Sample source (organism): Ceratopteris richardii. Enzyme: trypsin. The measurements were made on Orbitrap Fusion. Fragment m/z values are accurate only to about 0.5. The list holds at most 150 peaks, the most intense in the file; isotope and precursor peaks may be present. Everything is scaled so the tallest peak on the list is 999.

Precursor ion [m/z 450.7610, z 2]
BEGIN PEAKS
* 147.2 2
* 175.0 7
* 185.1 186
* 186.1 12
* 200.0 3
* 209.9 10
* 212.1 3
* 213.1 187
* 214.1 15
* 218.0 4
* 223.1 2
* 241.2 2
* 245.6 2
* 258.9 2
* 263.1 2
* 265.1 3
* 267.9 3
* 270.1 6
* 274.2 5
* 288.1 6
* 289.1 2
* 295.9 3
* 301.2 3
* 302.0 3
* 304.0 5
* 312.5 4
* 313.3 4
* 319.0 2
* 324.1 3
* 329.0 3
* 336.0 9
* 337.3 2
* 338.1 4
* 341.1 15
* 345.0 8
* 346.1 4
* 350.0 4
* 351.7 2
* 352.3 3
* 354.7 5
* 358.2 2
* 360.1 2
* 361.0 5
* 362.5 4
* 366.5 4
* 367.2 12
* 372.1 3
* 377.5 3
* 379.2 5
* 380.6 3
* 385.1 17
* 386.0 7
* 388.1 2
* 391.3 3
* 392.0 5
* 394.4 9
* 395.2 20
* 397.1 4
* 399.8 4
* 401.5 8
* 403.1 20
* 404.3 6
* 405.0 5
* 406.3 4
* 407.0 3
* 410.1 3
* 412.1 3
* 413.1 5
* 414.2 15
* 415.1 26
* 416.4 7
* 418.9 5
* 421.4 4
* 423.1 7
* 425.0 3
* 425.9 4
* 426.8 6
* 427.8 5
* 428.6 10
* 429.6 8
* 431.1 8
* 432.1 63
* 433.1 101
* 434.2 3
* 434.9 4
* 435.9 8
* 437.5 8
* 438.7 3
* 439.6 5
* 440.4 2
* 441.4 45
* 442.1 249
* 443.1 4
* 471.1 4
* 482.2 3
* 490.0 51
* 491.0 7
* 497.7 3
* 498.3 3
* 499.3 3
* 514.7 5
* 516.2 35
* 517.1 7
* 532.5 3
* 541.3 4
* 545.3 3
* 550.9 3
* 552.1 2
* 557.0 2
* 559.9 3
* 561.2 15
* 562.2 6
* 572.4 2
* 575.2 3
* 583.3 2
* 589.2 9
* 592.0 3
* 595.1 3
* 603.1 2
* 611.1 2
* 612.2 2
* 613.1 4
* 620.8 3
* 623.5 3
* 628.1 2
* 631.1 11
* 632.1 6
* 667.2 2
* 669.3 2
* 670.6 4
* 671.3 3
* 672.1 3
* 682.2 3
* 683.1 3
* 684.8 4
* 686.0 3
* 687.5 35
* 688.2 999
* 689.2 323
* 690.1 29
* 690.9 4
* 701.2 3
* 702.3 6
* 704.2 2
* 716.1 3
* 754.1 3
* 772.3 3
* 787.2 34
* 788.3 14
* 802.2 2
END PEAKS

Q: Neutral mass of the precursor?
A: 899.507 Da, the result of (m/z minus 1.00728) times 2.

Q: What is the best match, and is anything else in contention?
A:
1. LVGDLNAAK, 99%

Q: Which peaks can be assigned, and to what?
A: 516.2 = y5; 688.2 = y7; 787.2 = y8; 213.1 = b2; 185.1 = a2; 517.1 = y5 13C; 689.2 = y7 13C; 788.3 = y8 13C

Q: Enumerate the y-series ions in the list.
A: y5, y7 and y8.

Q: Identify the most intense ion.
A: Identity of m/z 688.2: y7 - the last 7 residues (GDLNAAK), charge 1+.

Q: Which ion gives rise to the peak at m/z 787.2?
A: The annotation at m/z 787.2 is y8, which stands for the last 8 residues (VGDLNAAK), charge 1+.

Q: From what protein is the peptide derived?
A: Triosephosphate isomerase, chloroplastic (KP509_11G059200, A0A8T2TTB3), residues 85 to 93.